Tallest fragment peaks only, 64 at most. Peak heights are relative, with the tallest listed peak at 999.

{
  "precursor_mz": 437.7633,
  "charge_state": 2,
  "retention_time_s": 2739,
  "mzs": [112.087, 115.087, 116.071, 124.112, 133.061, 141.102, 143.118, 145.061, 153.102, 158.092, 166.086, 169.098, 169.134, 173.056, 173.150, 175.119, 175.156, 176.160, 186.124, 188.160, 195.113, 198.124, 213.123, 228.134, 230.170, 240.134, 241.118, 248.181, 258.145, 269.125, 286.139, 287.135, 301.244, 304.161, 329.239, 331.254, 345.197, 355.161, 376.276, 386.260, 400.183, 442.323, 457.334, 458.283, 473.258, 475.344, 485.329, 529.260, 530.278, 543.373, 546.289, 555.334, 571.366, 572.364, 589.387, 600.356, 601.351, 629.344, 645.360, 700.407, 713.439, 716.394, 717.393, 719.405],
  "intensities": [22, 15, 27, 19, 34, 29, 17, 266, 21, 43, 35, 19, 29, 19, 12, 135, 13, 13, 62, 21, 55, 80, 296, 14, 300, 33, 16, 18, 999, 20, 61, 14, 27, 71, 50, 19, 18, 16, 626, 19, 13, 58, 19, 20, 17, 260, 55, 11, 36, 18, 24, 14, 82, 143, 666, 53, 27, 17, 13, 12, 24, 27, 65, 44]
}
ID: no reliable match

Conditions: The origin of the sample is Homo sapiens. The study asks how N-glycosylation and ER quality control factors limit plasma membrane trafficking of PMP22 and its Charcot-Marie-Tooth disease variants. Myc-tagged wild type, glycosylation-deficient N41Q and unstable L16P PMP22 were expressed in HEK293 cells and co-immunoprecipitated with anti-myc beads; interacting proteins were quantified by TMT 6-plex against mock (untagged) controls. Experimental condition: strain: HEK293; material: cell lysate; treatment: anti-myc co-immunoprecipitation (PMP22 bait); extract: anti-myc immunoprecipitate; method: TMT 6-plex, MudPIT LC-MS/MS. Peptides were generated by digestion with trypsin. Fragmentation: HCD.